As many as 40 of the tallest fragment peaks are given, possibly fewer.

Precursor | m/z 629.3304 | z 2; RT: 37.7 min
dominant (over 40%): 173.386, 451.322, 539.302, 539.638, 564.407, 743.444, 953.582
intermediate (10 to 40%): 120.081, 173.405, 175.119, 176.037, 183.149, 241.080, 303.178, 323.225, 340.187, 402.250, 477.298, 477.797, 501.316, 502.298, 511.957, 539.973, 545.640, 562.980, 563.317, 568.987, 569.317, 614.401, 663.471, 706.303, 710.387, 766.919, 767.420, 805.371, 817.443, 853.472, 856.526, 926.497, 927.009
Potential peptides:
1) [+27.9949]-M[+15.9949]EPIELVVQR, strong, 90%
Modifications: formylation on the N-terminus and oxidation on M1
Share of listed intensity explained: 30%
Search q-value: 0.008
From protein: GtrA-like protein (FEAC_03070, A0A0D8FXJ6)
Residues: 1-10
Protein's organism: Ferrimicrobium acidiphilum
Neutral mass: 1256.646 Da
Residues the ladder does not order: none
Labelled peaks: 175.12 y1, 303.18 y2, 402.25 y3, 501.32 y4, 614.40 y5, 743.44 y6, 856.53 y7, 953.58 y8, 477.30 y8++, 176.04 b1, 340.19 int. EPI

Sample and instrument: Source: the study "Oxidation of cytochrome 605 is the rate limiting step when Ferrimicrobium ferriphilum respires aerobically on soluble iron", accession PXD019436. Derived from Ferrimicrobium acidiphilum DSM 19497. Sample conditions: run type: fraction series; strain: DSM 19497; material: cells; fraction: basic reverse phase fraction 06. Protease for the digest: trypsin. These are HCD spectra acquired on Orbitrap Fusion.